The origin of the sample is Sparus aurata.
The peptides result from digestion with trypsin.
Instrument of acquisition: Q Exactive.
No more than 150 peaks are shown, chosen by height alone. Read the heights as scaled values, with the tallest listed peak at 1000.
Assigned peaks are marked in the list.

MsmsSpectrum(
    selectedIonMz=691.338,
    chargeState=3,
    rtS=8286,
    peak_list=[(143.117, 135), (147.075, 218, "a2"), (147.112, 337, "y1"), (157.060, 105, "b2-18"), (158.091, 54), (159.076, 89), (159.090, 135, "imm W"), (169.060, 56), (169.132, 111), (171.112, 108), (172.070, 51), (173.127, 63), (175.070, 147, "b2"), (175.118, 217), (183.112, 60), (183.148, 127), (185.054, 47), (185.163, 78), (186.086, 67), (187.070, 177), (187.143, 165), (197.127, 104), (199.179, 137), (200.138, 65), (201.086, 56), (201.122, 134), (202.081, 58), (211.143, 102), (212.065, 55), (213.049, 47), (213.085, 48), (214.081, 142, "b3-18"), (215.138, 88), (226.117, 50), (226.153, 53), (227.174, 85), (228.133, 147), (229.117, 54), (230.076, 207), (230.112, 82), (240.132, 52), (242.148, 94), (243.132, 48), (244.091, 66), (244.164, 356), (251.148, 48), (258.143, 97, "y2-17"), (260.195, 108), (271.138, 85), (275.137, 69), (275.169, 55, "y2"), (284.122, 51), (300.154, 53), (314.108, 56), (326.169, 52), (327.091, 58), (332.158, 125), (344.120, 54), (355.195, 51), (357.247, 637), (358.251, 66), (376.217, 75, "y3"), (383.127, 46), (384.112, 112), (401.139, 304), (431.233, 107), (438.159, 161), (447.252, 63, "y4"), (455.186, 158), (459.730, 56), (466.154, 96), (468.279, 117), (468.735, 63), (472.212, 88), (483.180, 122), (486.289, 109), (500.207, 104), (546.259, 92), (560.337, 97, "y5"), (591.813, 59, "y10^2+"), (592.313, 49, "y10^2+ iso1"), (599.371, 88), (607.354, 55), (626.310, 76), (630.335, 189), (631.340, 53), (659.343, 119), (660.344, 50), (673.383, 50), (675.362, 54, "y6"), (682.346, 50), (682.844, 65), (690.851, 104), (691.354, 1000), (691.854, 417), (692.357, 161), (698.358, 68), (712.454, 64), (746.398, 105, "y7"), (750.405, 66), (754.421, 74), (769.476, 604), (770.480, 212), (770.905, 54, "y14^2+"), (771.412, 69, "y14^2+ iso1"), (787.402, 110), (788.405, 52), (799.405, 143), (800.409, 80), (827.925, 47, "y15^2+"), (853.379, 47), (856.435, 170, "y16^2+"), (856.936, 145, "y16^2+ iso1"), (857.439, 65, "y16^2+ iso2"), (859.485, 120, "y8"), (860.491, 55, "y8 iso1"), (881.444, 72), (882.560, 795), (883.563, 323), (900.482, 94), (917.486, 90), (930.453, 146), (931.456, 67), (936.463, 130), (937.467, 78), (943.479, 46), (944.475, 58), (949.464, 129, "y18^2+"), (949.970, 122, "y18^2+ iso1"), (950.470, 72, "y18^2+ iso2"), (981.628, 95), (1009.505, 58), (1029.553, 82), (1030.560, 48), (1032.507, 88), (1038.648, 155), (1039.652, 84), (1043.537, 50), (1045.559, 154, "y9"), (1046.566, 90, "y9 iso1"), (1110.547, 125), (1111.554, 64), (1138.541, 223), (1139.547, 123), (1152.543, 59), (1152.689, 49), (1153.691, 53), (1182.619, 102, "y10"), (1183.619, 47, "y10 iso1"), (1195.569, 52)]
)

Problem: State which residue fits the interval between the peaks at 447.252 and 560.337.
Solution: A difference of 113.085 is observed; it matches leucine or isoleucine (L/I), residue mass 113.084.

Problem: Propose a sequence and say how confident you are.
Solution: SSGEGNSSALHWLADLATQK
Conf.: 0.99
Likely interfering peptide: DNNGVIGLLEPLK/2 at m/z 691.39, with 230.08 b2; 260.20 y2; 344.12 b3; 357.25 y3; 401.14 b4; 486.29 y4; 500.21 b5; 599.37 y5; 712.45 y6; 769.48 y7; 882.56 y8; 981.63 y9; 1038.65 y10; 1152.69 y11